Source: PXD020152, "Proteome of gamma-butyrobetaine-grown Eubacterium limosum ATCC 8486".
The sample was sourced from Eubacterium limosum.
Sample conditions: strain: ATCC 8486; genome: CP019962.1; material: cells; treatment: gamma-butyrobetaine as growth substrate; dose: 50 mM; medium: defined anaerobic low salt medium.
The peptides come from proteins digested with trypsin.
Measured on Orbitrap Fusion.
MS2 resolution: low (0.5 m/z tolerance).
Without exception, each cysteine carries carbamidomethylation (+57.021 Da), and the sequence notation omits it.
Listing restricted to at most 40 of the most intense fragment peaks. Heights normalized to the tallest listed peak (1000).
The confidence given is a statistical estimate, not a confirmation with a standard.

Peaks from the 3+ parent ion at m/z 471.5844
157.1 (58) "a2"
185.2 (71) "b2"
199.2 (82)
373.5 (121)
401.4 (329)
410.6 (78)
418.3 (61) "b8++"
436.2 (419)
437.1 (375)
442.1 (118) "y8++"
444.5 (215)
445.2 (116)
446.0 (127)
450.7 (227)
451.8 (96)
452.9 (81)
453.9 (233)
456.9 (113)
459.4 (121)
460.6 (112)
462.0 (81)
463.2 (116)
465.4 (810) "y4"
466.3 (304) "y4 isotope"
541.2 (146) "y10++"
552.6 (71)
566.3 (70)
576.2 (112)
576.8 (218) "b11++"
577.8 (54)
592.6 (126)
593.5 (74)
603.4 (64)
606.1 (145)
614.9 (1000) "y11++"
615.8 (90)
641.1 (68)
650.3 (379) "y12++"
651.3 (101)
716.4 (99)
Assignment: LAM[Oxidation]TPHPAIFGNK 0.99
Modifications: oxidation on M3; Calculated mass: 1411.7282 Da; Mass error: +2.2 ppm; Matched intensity: 43%; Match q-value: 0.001; Protein's organism: Eubacterium limosum; Measured neutral mass: 1411.731 Da; Residues whose order the peaks leave open: T4-P5, H6-A8, F10-G11, N12-K13